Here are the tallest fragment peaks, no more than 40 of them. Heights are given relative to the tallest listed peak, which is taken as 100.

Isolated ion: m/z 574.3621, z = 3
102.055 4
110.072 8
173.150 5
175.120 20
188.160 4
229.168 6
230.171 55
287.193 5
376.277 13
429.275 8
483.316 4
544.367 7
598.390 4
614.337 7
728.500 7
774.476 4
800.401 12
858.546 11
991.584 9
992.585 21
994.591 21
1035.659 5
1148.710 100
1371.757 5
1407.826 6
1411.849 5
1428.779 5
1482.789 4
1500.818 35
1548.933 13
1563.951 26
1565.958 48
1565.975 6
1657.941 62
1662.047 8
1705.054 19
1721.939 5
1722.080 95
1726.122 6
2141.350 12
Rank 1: (tmt)-K(tmt)LSEC(cam)LK(tmt)R [60%] / (tmt)-K(tmt)K(tmt)MEALSAR [5%]
Different peptides fit this precursor.
Precursor neutral mass: 1720.064 Da
Peak assignments for the leading candidate: imm(E) (102.055), y1 (175.120), cleaved tag (230.171)

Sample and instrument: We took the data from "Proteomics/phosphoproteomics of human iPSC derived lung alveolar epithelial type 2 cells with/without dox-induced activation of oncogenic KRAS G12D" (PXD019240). Sample origin: Homo sapiens. Sample details: strain: iPSC line with NKX2-1 GFP and SFTPC tdTomato reporters; material: iPSC-derived alveolar epithelial type 2 cells; genotype: doxycycline-inducible KRAS G12D in AAVS1; extract: whole proteome; tmt mix: doxycycline vs vehicle. The proteins had been digested by trypsin. MS used: Q Exactive HF-X. The software merged each recognised isotope cluster into one peak at charge 1.